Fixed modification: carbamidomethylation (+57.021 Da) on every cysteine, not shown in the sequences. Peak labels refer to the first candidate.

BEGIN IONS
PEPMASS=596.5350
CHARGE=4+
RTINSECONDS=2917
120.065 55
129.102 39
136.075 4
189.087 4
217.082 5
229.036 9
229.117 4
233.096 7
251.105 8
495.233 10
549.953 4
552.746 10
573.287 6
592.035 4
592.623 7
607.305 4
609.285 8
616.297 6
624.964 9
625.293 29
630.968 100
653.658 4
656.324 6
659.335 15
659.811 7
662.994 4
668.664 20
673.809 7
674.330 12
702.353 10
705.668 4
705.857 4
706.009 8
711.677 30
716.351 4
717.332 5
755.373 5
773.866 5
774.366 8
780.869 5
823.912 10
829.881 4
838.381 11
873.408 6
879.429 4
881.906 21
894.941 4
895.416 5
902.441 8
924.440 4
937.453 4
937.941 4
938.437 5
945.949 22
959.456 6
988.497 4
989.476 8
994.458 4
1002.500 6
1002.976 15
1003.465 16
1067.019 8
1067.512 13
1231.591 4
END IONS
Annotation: 120.065 y1, 189.087 internal-SE-CO, 217.082 internal-SE, 229.117 internal-LD, 233.096 y2-H2O, 251.105 y2, 573.287 b5, 592.035 prec-H2O⁴⁺, 592.623 b15³⁺, 625.293 y10-NH3²⁺, 630.968 b16³⁺, 656.324 b6-H2O, 668.664 b17³⁺, 674.330 b6, 705.857 b12²⁺, 711.677 b18³⁺, 823.912 b14²⁺, 879.429 b15-H2O²⁺, 902.441 b8, 945.949 b16²⁺, 989.476 b9, 1002.500 b17²⁺, 1067.019 b18²⁺, 1067.512 b18²⁺ isotope
ID: KSELDTIDSQHRVHEDIEMT
Confidence: 99%
Molecular formula: C98H159N29O38S
Calculated monoisotopic mass: 2382.1122 Da
Precursor error: -0.5 ppm
Explained intensity: 55%
Cleavages seen: 11 of 19
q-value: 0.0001
Organism: Homo sapiens
Measured neutral mass: 2382.111 Da
Stretches of unproven order: K1-D5, I7-D8, Q10-R12, V13-H14

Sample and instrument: Taxonomy: Homo sapiens. Conditions of this sample: material: frontal cortex; clinical group: Alzheimer's disease. Proteins were subjected to digestion with Lys-N. The spectra come from Orbitrap Eclipse, and fragmentation was by HCD.